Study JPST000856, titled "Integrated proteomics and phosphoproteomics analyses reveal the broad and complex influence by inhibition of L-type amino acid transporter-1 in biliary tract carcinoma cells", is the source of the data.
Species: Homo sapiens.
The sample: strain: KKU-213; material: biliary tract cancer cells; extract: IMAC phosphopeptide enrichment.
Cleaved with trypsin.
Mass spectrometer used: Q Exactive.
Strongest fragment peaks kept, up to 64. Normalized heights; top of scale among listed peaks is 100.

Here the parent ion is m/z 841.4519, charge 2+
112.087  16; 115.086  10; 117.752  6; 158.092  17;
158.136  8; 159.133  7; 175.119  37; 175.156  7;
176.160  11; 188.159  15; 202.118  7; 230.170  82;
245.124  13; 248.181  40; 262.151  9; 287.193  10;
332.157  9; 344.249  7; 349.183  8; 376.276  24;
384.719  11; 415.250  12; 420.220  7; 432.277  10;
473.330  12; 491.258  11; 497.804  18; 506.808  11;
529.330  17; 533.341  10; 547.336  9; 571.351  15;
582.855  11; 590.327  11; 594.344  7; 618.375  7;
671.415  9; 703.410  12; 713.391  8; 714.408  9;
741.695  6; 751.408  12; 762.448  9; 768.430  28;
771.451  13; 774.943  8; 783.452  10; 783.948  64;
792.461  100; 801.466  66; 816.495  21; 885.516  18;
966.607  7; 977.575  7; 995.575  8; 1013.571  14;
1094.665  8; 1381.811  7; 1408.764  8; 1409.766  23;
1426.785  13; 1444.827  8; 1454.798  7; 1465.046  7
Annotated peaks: y1 175.119 | y2 262.151 | y3 349.183 | y4 420.220 | y5 491.258 | y6 590.327 | y7 703.410 | y8 816.495 | b1 287.193 | b2 415.250 | b3 571.351 | y1-NH3 158.092 | y2-NH3 245.124 | y3-NH3 332.157 | y9-H3PO4 885.516 | y10-H3PO4 1013.571 | b5-H3PO4 768.430 | b7-H3PO4++ 497.804 | b8-H3PO4++ 547.336 | b9-H3PO4++ 582.855 | b10-H3PO4++ 618.375 | prec-H3PO4++ 792.461 | imm. R-NH3 112.087 | cleaved tag 230.170
Best match: [+229.1629]-GQRQS[+79.9663]IIVAASSR (prob. 0.99)
Modified residues: a TMT 6/10/11-plex tag on the N-terminus and phosphorylation on S5 | Calculated monoisotopic mass: 1680.8875 Da | Error: +1.0 ppm | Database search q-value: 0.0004 | Neutral mass: 1680.889 Da | Order not shown by the fragments: Q4-S5